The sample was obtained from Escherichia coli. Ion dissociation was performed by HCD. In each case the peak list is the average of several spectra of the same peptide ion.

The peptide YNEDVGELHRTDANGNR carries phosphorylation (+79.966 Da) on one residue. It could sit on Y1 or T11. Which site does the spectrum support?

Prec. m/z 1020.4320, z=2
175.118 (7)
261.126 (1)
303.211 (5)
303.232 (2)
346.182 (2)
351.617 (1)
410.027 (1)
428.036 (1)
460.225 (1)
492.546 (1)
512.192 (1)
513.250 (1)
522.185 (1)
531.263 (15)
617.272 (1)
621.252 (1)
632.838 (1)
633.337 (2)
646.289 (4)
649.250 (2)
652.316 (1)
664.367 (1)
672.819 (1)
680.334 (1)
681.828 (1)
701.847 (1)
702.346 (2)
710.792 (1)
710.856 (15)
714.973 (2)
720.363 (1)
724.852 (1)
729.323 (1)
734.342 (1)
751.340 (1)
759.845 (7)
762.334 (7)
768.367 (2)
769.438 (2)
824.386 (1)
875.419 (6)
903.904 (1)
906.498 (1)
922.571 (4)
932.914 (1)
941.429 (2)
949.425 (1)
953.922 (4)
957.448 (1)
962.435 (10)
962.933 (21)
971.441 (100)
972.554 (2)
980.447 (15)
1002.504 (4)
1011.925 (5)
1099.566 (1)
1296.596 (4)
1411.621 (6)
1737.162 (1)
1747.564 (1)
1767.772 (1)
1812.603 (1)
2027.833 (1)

The site that agrees with b4 at 522.185, b5 at 621.252 and y13++ at 759.845 is T11 and not Y1. Position of the modification: T11. Written out: YNEDVGELHRT[Phospho]DANGNR.

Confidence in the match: firm
Interpreted peaks: y1 = 175.118, y3 = 346.182, y4 = 460.225, y5 = 531.263, y6 = 646.289, y10++ = 617.272, y13++ = 759.845, b4 = 522.185, b5 = 621.252, y7-H3PO4 = 729.323, y13-H3PO4++ = 710.856, y14-H3PO4++ = 768.367, b11-H3PO4 = 1296.596, b12-H3PO4 = 1411.621, b16-H3PO4 = 1767.772, precursor-H3PO4++ = 971.441, precursor-NH3++ = 1011.925